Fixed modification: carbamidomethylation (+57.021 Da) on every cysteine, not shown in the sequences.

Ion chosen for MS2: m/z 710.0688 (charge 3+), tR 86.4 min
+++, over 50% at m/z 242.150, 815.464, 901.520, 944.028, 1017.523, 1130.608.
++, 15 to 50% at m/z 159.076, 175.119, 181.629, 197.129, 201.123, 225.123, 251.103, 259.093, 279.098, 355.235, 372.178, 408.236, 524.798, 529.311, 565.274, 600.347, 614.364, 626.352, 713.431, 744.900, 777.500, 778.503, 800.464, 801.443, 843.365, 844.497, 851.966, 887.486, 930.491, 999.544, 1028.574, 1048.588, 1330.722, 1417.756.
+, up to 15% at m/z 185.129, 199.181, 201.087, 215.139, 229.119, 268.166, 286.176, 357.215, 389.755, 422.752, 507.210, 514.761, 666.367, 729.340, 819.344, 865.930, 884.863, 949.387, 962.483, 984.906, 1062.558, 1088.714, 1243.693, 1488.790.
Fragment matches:
* 242.150 = b2
* 944.028 = y18(2+)
* 815.464 = y7
* 1017.523 = y9
* 1130.608 = y10
* 887.486 = y17(2+)
* 1417.756 = y13
* 851.966 = y16(2+)
* 930.491 = y8
* 225.123 = b2-NH3
* 744.900 = y14(2+)
* 159.076 = internal AS
* 355.235 = b3
* 408.236 = y7(2+)
* 1330.722 = y12
* 201.123 = internal SI
* 801.443 = y15(2+)
* 197.129 = internal TL-H2O
* 999.544 = y19-NH3(2+)
* 185.129 = internal IA
* 286.176 = internal IAT
* 215.139 = internal TL
* 268.166 = internal IAT-H2O
* 1488.790 = y14
* 1243.693 = y11
* 357.215 = internal ATLA
Plausible peptides:
* IQIATLASSILSDPESNIKK (confidence 0.99)
PTMs: none; Molecular formula: C93H162N24O32; Calculated mass: 2127.1787 Da; Share of listed intensity explained: 50%; Bonds covered: 12 of 19; Neutral mass: 2127.185 Da

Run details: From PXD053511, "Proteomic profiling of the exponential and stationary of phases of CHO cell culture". Sample origin: Cricetulus griseus. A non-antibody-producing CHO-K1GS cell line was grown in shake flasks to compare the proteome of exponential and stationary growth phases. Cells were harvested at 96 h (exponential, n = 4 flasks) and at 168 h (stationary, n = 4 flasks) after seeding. The digesting enzyme was trypsin. Instrument used: Orbitrap Eclipse. Fragmentation used: HCD.